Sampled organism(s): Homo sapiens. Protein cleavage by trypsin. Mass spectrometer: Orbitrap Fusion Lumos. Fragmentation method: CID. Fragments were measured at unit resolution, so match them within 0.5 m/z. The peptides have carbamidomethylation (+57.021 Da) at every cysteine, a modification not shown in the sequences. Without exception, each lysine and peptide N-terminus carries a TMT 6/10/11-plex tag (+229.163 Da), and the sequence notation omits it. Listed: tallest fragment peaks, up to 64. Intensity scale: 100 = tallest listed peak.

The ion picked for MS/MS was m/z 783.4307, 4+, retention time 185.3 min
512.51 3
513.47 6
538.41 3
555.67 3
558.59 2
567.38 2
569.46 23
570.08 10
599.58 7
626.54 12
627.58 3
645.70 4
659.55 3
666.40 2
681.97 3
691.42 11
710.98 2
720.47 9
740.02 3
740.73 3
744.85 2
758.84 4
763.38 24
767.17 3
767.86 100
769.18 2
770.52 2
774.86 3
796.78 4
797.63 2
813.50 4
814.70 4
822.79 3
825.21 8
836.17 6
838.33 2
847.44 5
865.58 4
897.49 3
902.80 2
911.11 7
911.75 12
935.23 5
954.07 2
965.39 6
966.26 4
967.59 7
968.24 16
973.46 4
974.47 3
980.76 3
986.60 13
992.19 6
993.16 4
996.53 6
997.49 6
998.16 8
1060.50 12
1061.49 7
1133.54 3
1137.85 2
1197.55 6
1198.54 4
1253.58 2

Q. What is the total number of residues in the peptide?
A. Its length is 23 residues.

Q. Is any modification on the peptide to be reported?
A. Yes. To be listed: oxidation on M21.

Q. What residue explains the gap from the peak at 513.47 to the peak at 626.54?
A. Difference 113.07, in line with leucine or isoleucine (L/I) (residue mass 113.08).

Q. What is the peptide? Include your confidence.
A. VLALPGKPPFLTQLHSCFQTM[+15.9949]DR (very strong)

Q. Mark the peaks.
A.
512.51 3 ?
513.47 6 b3
538.41 3 y4
555.67 3 ?
558.59 2 ?
567.38 2 ?
569.46 23 b7++
570.08 10 ?
599.58 7 ?
626.54 12 b4
627.58 3 b4 isotope
645.70 4 ?
659.55 3 ?
666.40 2 y5
681.97 3 ?
691.42 11 b15+++
710.98 2 ?
720.47 9 ?
740.02 3 ?
740.73 3 ?
744.85 2 ?
758.84 4 ?
763.38 24 ?
767.17 3 ?
767.86 100 b17-H2O+++ or b17-NH3+++
769.18 2 ?
770.52 2 y12++
774.86 3 ?
796.78 4 ?
797.63 2 ?
813.50 4 y6
814.70 4 ?
822.79 3 ?
825.21 8 ?
836.17 6 ?
838.33 2 ?
847.44 5 ?
865.58 4 ?
897.49 3 ?
902.80 2 ?
911.11 7 ?
911.75 12 ?
935.23 5 ?
954.07 2 ?
965.39 6 ?
966.26 4 ?
967.59 7 ?
968.24 16 ?
973.46 4 y7
974.47 3 y7 isotope
980.76 3 ?
986.60 13 b22+++
992.19 6 ?
993.16 4 ?
996.53 6 ?
997.49 6 ?
998.16 8 ?
1060.50 12 y8
1061.49 7 y8 isotope
1133.54 3 ?
1137.85 2 b7
1197.55 6 y9
1198.54 4 y9 isotope
1253.58 2 ?